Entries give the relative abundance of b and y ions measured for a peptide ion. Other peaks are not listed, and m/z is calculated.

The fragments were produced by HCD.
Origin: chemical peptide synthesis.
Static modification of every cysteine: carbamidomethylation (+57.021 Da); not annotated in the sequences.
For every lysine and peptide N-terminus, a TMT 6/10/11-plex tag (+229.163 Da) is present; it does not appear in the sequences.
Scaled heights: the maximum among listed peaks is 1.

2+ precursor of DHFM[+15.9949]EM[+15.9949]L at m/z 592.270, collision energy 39
905.402: 0.01 <b5+>
776.360: 0.03 <b4+>
629.324: 0.27 <b3+>
526.723: 0.02 <b6++>
482.256: 1.00 <b2+>
453.205: 0.32 <b5++>
388.684: 0.66 <b4++>
345.197: 0.35 <b1+>
279.137: 0.09 <y2+>
132.102: 0.03 <y1+>

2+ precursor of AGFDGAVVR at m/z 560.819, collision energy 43
847.451: 0.15 <b7+>
820.431: 0.12 <y8+>
763.410: 0.02 <y7+>
748.383: 0.61 <b6+>
677.346: 0.39 <b5+>
620.324: 0.34 <b4+>
616.341: 0.05 <y6+>
505.297: 0.11 <b3+>
501.314: 1.00 <y5+>
444.293: 0.02 <y4+>
373.256: 0.04 <y3+>
358.229: 0.11 <b2+>
301.207: 0.15 <b1+>
274.187: 0.09 <y2+>
175.119: 0.85 <y1+>

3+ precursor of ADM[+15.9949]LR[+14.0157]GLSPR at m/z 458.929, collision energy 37
676.354: 0.04 <b4+>
563.270: 0.16 <b3+>
552.308: 0.17 <b8++>
537.790: 0.03 <y9++>
529.309: 0.90 <y5+>
508.792: 0.05 <b7++>
480.276: 0.08 <y8++>
472.288: 0.15 <y4+>
452.250: 0.03 <b6++>
423.739: 0.02 <b5++>
416.234: 1.00 <b2+>
406.759: 0.20 <y7++>
359.204: 0.21 <y3+>
350.217: 0.06 <y6++>
301.207: 0.12 <b1+>
272.172: 0.14 <y2+>
175.119: 0.33 <y1+>

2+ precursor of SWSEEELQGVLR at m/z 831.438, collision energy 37
1487.758: 0.15 <b11+>
1374.674: 0.10 <b10+>
1345.675: 0.33 <y11+>
1275.605: 0.26 <b9+>
1218.584: 0.16 <b8+>
1159.595: 0.41 <y10+>
1090.525: 0.33 <b7+>
1072.563: 0.18 <y9+>
977.441: 0.88 <b6+>
943.521: 0.29 <y8+>
848.399: 0.44 <b5+>
814.478: 0.34 <y7+>
719.356: 0.37 <b4+>
685.436: 0.52 <y6+>
590.314: 0.24 <b3+>
572.352: 0.15 <y5+>
503.282: 0.31 <b2+>
444.293: 0.24 <y4+>
387.271: 0.06 <y3+>
317.202: 0.81 <b1+>
288.203: 0.16 <y2+>
175.119: 1.00 <y1+>

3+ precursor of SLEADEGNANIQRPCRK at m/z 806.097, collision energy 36
1050.545: 0.25 <y16++>
1021.008: 0.38 <b16++>
994.003: 0.12 <y15++>
929.481: 0.38 <y14++>
874.436: 0.25 <b6+>
836.449: 1.00 <y12++>
814.416: 0.12 <b13++>
789.460: 0.12 <y4+>
771.928: 0.38 <y11++>
745.393: 0.62 <b5+>
559.329: 0.25 <b3+>
430.286: 0.12 <b2+>
376.276: 0.62 <y1+>
317.202: 0.25 <b1+>

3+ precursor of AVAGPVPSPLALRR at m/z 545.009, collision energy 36
1008.631: 0.01 <y9+>
909.563: 0.29 <y8+>
908.540: 0.04 <b8+>
812.510: 0.07 <y7+>
729.953: 0.06 <b13++>
725.478: 0.21 <y6+>
724.456: 0.35 <b6+>
666.909: 0.04 <y13++>
628.425: 0.03 <y5+>
625.387: 0.06 <b5+>
617.375: 0.05 <y12++>
581.856: 0.04 <y11++>
553.346: 0.04 <y10++>
528.334: 1.00 <b4+>
515.341: 0.03 <y4+>
471.313: 0.11 <b3+>
455.285: 0.38 <y8++>
444.304: 0.02 <y3+>
406.759: 0.04 <y7++>
400.276: 0.11 <b2+>
363.243: 0.22 <y6++>
331.220: 0.01 <y2+>
301.207: 0.08 <b1+>
175.119: 0.24 <y1+>
166.114: 0.03 <y2++>

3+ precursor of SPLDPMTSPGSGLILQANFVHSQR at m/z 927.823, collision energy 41
1723.924: 0.01 <y16+>
1482.818: 0.01 <y13+>
1425.796: 0.01 <y12+>
1356.667: 0.02 <b12+>
1312.712: 0.05 <y11+>
1199.628: 0.14 <y10+>
1086.544: 0.10 <y9+>
1058.539: 0.08 <b8+>
971.507: 0.06 <b7+>
958.485: 0.12 <y8+>
887.448: 0.07 <y7+>
870.459: 0.11 <b6+>
773.405: 0.05 <y6+>
739.419: 0.05 <b5+>
642.366: 1.00 <b4+>
626.337: 0.05 <y5+>
527.339: 0.07 <b3+>
527.268: 0.10 <y4+>
414.255: 0.02 <b2+>
390.210: 0.08 <y3+>
317.202: 0.18 <b1+>
303.178: 0.02 <y2+>
175.119: 0.12 <y1+>

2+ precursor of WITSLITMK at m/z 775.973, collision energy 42
1175.670: 0.01 <b8+>
1135.696: 0.11 <y8+>
1044.629: 0.06 <b7+>
1022.612: 0.21 <y7+>
943.581: 0.17 <b6+>
921.564: 0.14 <y6+>
834.532: 0.11 <y5+>
830.497: 0.31 <b5+>
721.448: 0.26 <y4+>
717.413: 0.39 <b4+>
630.381: 0.24 <b3+>
608.364: 0.49 <y3+>
529.334: 0.36 <b2+>
507.316: 0.29 <y2+>
416.250: 1.00 <b1+>
376.276: 0.44 <y1+>